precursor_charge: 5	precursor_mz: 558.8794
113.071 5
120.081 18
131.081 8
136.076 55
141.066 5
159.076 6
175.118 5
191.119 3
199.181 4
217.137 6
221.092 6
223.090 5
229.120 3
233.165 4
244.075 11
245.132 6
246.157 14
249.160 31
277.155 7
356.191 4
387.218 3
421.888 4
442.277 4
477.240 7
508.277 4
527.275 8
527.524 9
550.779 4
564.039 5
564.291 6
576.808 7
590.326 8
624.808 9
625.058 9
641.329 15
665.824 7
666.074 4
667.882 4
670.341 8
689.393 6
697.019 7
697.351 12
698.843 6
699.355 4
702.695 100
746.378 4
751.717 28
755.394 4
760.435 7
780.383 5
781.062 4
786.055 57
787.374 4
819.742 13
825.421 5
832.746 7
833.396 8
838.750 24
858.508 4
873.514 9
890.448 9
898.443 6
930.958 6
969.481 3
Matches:
1. IYGTCFPNRTQLDEHLERLEEAR, 99%
Mods: none | Precursor mass error: +1.8 ppm | Bonds covered: 14 of 22 | From protein: Threonine--tRNA ligase (thrS, B2UMJ4) | Neutral mass: 2789.361 Da
Ions assigned: 120.081 is imm(F); 131.081 is internal GT-CO; 136.076 is imm(Y); 141.066 is internal GT-H2O; 159.076 is internal GT; 175.118 is y1; 221.092 is internal YG; 229.120 is internal LD; 246.157 is y2; 249.160 is a2; 277.155 is b2; 387.218 is y6²⁺; 508.277 is y8²⁺; 576.808 is y9²⁺; 641.329 is y10²⁺; 670.341 is y16³⁺; 698.843 is y11²⁺; 702.695 is y17³⁺; 746.378 is y12-H2O²⁺; 751.717 is y18³⁺; 755.394 is y12²⁺; 786.055 is y19³⁺; 819.742 is y20³⁺; 838.750 is y21³⁺
Likely also present: MIIAVLGSASR/2 at m/z 559.32, with 245.132 is b2; 477.240 is y5; 590.326 is y6; 689.393 is y7; 760.435 is y8; 873.514 is y9

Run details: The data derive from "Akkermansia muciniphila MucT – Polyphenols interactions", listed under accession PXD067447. Derived from Akkermansia muciniphila ATCC BAA-835. Conditions of this sample: strain: MucT (ATCC BAA-835); material: cells; medium: basal medium; treatment: vehicle control; time: 21 h. Proteins were proteolysed with trypsin. Mass spectrometer: Orbitrap Exploris 480. Fragmentation method: HCD.